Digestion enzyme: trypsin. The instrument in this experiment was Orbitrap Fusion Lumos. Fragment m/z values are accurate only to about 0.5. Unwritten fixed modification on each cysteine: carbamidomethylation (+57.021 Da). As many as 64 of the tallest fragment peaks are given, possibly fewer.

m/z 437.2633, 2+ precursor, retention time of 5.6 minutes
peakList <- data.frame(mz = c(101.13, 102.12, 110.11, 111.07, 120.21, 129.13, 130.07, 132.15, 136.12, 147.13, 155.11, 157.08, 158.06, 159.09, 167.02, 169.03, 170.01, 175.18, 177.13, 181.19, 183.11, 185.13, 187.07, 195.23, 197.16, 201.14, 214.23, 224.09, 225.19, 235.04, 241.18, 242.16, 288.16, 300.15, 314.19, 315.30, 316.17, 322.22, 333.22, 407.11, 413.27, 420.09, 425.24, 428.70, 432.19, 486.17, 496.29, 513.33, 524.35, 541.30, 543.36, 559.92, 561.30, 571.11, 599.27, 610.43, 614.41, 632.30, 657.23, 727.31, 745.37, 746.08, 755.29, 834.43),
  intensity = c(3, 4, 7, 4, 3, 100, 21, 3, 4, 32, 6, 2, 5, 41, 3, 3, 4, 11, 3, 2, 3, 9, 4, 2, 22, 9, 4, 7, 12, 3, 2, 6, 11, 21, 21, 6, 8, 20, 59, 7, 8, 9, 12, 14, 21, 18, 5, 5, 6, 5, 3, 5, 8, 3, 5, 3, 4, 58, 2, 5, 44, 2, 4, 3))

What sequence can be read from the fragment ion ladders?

For the precursor at m/z 437.2633 in charge state 2+, the neutral mass is 872.512 Da.

In the y series, reading runs from the C-terminus and begins at water plus a proton (19.018):
y1 147.13: +128.11 = K/Q
y2 333.22: +186.09 = W
y3 432.19: +98.97 = V
y4 561.30: +129.11 = E
y5 632.30: +71.00 = A
y6 745.37: +113.07 = L/I
From the last y ion up to MH+: 128.15 = K/Q

b series, read from the N-terminus, beginning at a proton (1.007):
b2 242.16: +241.15 = a gap consistent with K/Q + L/I
b? 541.30: +299.14 = a gap consistent with L/I + W
Spacing between the final b ion and MH+ minus water: 314.21 = a gap consistent with K/Q + W

It matches KLAEVWK, which is 872.512 Da by calculation. The steps do not tell L from I or K from Q, so the letters chosen there are not shown by the ladders.

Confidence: 99%
Peak assignments:
- y1, 147.13
- y2, 333.22
- y3, 432.19
- y4, 561.30
- y5, 632.30
- y6, 745.37
- b2, 242.16
- b5, 541.30
- y1-H2O, 129.13
- y2-NH3, 316.17
- y4-H2O, 543.36
- y5-H2O, 614.41
- b2-H2O, 224.09
- b2-NH3, 225.19
- b4-NH3, 425.24
- b5-NH3, 524.35
- a1, 101.13
- a2, 214.23
- a5, 513.33
- W immonium, 159.09